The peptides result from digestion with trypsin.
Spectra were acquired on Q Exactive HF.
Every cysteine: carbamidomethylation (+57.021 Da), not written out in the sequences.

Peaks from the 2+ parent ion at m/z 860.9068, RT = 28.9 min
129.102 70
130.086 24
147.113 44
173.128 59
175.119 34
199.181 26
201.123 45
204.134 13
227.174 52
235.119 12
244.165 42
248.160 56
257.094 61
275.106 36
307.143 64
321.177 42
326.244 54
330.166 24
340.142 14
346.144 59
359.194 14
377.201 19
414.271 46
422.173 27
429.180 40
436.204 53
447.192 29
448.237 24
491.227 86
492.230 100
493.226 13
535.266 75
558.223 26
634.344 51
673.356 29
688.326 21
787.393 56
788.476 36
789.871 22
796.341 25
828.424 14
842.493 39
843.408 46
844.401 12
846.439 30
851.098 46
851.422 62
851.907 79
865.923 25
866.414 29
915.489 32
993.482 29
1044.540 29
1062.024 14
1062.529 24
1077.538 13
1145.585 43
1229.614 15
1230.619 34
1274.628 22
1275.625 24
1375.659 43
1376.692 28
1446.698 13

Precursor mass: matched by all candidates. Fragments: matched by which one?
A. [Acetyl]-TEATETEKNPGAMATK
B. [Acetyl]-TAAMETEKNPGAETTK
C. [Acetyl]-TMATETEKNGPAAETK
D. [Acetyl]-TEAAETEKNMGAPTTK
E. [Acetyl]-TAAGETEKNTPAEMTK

The answer is C. b and y ions with a match: 2 for A, 2 for B, 16 for C, 2 for D and 2 for E.

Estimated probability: 99%
Identified fragments:
147.113 y1
248.160 y2
377.201 y3
448.237 y4
673.356 y7
787.393 y8
915.489 y9
1044.540 y10
1145.585 y11
1274.628 y12
1375.659 y13
688.326 y13++
1446.698 y14
275.106 b2
346.144 b3
447.192 b4
129.102 y1-H2O
130.086 y1-NH3
359.194 y3-H2O
257.094 b2-H2O
429.180 b4-H2O
558.223 b5-H2O
851.907 parent-H2O++
1275.625 y12 isotope